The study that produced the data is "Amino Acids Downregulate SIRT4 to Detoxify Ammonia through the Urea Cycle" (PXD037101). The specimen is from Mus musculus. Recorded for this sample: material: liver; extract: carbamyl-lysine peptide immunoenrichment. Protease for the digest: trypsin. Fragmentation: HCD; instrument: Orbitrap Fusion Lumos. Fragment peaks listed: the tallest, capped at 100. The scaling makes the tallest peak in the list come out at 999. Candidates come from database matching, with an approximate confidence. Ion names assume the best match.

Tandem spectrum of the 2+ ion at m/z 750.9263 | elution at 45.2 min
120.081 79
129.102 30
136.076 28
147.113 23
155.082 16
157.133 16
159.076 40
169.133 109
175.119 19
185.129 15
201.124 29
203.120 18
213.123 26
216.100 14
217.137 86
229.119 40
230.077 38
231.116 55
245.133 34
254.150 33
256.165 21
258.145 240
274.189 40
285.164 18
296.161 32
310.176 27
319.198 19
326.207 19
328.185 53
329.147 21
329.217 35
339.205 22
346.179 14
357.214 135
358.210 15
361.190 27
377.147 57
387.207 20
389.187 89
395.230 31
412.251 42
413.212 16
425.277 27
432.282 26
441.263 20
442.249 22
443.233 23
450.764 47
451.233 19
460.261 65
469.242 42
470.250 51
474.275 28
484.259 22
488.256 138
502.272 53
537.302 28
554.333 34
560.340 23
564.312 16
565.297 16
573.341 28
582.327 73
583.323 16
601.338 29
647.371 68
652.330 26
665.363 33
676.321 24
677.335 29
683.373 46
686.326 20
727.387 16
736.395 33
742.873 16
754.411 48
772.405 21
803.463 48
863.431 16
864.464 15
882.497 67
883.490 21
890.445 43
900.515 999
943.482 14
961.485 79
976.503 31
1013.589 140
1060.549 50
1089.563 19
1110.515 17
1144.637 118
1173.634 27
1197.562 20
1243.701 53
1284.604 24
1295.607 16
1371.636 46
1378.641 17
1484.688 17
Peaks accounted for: 147.113 (y1); 319.198 (y3); 432.282 (y4); 560.340 (y5); 647.371 (y6); 803.463 (y8); 900.515 (y9); 450.764 (y9++); 1144.637 (y11); 1243.701 (y12); 159.076 (b2); 258.145 (b3); 357.214 (b4); 488.256 (b5); 601.338 (b6); 129.102 (y1-H2O); 201.124 (y2-NH3); 882.497 (y9-H2O); 883.490 (y9-NH3); 442.249 (y9-NH3++); 564.312 (y11-NH3++); 339.205 (b4-H2O); 583.323 (b6-H2O); 329.217 (a4); 460.261 (a5); 573.341 (a6); 155.082 (internal PG); 203.120 (internal VM-CO); 216.100 (internal SQ); 217.137 (internal MI-CO); 231.116 (internal VM); 245.133 (internal MI); 254.150 (internal PGV); 256.165 (internal GVV); 387.207 (internal GVVM); 469.242 (internal PGVSQ); 582.327 (internal PGVSQL)
Likeliest peptide: TGVVMIPGVSQLTAK, probability 0.99
Mass error: -0.1 ppm | Share of listed intensity explained: 57% | Bond coverage: 11 of 14 | Protein's organism: Mus musculus | Measured neutral mass: 1499.838 Da
Probable co-eluting peptide: DIVLVAYSALGSHR, 2+, precursor 750.91. Ions: 175.119 (y1); 229.119 (b2); 328.185 (b3); 727.387 (y7); 890.445 (y8); 961.485 (y9); 1060.549 (y10); 1173.634 (y11)